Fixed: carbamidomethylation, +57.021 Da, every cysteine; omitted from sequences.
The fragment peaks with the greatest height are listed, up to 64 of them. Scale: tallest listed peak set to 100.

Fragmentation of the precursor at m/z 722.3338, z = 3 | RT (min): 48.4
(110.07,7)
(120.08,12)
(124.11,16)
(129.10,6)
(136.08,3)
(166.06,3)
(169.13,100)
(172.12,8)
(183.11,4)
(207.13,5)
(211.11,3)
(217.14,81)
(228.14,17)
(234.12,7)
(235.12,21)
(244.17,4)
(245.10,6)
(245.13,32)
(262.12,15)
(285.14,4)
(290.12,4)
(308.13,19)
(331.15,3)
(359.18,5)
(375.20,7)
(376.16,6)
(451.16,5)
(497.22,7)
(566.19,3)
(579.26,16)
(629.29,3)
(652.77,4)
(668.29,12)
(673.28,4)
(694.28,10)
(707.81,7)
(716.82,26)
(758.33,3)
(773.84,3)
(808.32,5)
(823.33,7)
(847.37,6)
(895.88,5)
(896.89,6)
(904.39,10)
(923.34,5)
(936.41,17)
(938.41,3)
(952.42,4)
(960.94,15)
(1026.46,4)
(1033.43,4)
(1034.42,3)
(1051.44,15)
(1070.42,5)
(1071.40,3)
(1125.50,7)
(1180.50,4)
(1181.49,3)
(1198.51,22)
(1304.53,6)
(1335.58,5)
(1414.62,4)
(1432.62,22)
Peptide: IMINFNPHFDLEDR[+0.9840]DCK (prob. 99%)
Monoisotopic mass: 2163.9718 Da
Precursor mass error: +3.6 ppm
Neutral mass: 2163.980 Da
Stretches of unproven order: R14-K17
Annotation:
217.14,a2
245.13,b2
716.82,y11++
1198.51,y9
1432.62,y11
235.12,PH internal
936.41,y7
228.14,IN internal
579.26,y4
1051.44,y8
262.12,NF internal
960.94,y15++
120.08,imm. F
668.29,y10++
904.39,y14++
694.28,y5
707.81,y11-H2O++
375.20,INF internal
110.07,imm. H
497.22,PHFD internal
823.33,y6
234.12,NF-CO internal
847.37,y13++
129.10,y1-H2O
376.16,NFN internal
895.88,y14-NH3++
359.18,MIN internal
207.13,PH-CO internal
1335.58,y10
952.42,y15-NH3++
1180.50,y9-H2O
285.14,HF internal
290.12,y2-NH3
1414.62,y11-H2O
1026.46,y16++
1033.43,y8-H2O
1034.42,y8-NH3
1181.49,y9-NH3
773.84,y12++

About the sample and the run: Biological source: Homo sapiens. The sample was digested using trypsin. Fragmentation used: HCD.